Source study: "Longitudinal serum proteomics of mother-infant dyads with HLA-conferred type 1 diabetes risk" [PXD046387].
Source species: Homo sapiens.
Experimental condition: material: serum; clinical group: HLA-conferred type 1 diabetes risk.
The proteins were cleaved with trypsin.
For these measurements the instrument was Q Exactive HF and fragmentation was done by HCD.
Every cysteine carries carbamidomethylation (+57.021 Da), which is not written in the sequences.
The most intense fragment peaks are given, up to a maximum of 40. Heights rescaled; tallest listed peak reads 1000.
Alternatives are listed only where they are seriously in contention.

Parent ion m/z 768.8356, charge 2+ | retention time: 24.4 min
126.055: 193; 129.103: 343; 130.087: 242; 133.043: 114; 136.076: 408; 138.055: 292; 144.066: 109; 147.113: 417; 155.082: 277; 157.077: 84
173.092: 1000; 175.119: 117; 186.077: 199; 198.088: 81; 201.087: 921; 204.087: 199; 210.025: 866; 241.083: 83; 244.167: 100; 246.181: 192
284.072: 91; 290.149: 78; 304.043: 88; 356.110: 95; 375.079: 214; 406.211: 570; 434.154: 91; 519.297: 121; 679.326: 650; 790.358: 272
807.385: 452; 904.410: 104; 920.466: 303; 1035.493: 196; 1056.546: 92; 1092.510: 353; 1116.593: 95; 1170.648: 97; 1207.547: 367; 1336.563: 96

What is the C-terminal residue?
K (lysine).

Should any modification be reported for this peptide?
Modifications to report: none.

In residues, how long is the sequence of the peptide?
Length: 13 residues.

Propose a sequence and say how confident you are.
1. AEEDGDLQCLCVK - high

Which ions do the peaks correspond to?
- 129.103: y1-H2O+
- 130.087: y1-NH3+
- 133.043: C(cam) immonium
- 147.113: y1+
- 173.092: a2+
- 201.087: b2+
- 246.181: y2+
- 406.211: y3+
- 434.154: internal-CLC
- 519.297: y4+
- 679.326: y5+
- 790.358: y6-NH3+
- 807.385: y6+
- 920.466: y7+
- 1035.493: y8+
- 1092.510: y9+
- 1207.547: y10+

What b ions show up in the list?
b2.